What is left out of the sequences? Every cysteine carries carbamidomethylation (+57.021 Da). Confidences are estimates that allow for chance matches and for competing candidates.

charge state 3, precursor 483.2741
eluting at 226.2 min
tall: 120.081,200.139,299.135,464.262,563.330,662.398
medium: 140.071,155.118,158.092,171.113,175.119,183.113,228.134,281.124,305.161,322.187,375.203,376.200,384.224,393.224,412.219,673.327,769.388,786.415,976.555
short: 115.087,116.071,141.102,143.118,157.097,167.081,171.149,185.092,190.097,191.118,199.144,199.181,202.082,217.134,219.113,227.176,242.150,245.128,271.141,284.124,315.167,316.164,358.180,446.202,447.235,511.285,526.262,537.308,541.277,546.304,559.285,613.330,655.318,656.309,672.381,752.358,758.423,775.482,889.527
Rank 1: NLFPSNLVVAAFR (prob. 99%)
Modifications: none | Calculated monoisotopic mass: 1446.7983 Da | Precursor error: +1.5 ppm | Intensity explained: 89% | Protein's organism: Homo sapiens | Neutral mass: 1446.800 Da | Residues the ladder does not order: N1-L2
Peak annotations:
120.081 → imm(F)
143.118 → internal-VA-CO
157.097 → internal-PS-CO
158.092 → y1-NH3
167.081 → internal-PS-H2O
171.113 → internal-VA
171.149 → internal-VV-CO
175.119 → y1
185.092 → internal-PS
191.118 → internal-AF-CO
199.144 → internal-VV
200.139 → a2
202.082 → internal-SN
217.134 → internal-FP-CO
219.113 → internal-AF
228.134 → b2
242.150 → internal-VAA
245.128 → internal-FP
281.124 → internal-PSN-H2O
299.135 → internal-PSN
305.161 → y2-NH3
315.167 → internal-SNL
322.187 → y2
358.180 → b3-NH3
375.203 → b3
376.200 → y3-NH3
393.224 → y3
412.219 → internal-PSNL
446.202 → internal-FPSN
447.235 → y4-NH3
464.262 → y4
511.285 → internal-PSNLV
537.308 → y10^2
541.277 → b5-H2O
546.304 → y5-NH3
559.285 → b5
563.330 → y5
655.318 → b6-H2O
656.309 → b6-NH3
662.398 → y6
673.327 → b6
758.423 → a7
769.388 → b7-NH3
775.482 → y7
786.415 → b7
889.527 → y8
976.555 → y9

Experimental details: The material is from Homo sapiens. The sample: material: formalin-fixed paraffin-embedded tumor tissue; clinical group: diffuse large B-cell lymphoma; mixed: patient tumor and super-SILAC cell line standard; extract: tryptic peptides, strong anion exchange fractionation. Proteolytic enzyme: trypsin. Which fragmentation method? HCD.